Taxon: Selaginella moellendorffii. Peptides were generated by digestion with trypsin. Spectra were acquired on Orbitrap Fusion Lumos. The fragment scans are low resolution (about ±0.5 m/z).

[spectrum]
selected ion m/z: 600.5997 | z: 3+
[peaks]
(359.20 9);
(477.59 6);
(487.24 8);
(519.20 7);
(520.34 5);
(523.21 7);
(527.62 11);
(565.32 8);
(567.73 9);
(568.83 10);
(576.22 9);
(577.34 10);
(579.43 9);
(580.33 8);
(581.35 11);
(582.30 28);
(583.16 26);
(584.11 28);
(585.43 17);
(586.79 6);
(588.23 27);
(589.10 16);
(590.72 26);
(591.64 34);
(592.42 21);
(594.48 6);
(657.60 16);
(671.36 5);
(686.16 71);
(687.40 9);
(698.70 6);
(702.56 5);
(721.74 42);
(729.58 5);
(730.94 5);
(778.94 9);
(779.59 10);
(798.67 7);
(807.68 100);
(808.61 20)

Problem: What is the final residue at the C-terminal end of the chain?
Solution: Lysine, i.e. K.

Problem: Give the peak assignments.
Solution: 576.22 -> y5 | 527.62 -> y9++ | 584.11 -> y10++ | 657.60 -> y11++ | 686.16 -> y12++ | 721.74 -> y13++ | 778.94 -> y14++ | 807.68 -> y15++ | 359.20 -> b4 | 487.24 -> b6

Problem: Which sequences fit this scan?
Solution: {"DAGDAGFLPDQHNADEK": "very high"}